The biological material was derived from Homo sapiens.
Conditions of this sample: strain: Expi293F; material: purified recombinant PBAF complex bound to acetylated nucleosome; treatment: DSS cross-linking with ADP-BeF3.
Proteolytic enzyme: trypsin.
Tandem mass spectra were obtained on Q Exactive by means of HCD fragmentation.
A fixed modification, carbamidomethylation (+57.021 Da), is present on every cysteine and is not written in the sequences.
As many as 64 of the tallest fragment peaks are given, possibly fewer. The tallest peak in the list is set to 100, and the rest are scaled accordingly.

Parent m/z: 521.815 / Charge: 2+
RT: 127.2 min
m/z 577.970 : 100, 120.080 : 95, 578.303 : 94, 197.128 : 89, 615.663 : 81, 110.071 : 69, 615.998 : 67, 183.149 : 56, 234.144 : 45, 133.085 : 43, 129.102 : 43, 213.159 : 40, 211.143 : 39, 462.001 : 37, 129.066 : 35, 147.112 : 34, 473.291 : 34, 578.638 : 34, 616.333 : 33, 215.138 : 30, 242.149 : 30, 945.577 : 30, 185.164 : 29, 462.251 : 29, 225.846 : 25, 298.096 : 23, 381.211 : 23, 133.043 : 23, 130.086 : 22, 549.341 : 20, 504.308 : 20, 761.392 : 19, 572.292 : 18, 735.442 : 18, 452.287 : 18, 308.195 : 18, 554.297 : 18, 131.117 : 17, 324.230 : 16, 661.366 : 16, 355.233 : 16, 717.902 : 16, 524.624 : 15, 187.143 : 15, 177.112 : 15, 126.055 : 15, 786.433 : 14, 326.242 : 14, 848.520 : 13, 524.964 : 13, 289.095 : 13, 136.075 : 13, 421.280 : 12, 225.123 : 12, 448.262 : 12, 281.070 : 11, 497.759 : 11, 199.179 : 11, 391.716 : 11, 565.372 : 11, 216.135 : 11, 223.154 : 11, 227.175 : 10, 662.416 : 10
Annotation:
120.08: F immonium
129.10: y1-18
130.09: y1-17
147.11: y1
216.14: y2-18
234.14: y2
308.20: b3
324.23: internal PLL
355.23: internal LLQ
381.21: y3
421.28: b4
452.29: internal PLLQ
473.29: y8^2+
549.34: b5
565.37: internal PLLQL
662.42: b6
735.44: y6
848.52: y7
945.58: y8
Match: PPLLQLFSK (near certain, 99%)
Modifications: none
Formula: C51H83N11O12
Theoretical neutral mass: 1041.6223 Da
Bonds covered: 8 of 8
Source protein: Importin subunit alpha-5 (KPNA1, P52294)
Protein's organism: Homo sapiens
Precursor neutral mass: 1041.615 Da
Cleavage: one end was not made by the enzyme
Order not shown by the fragments: none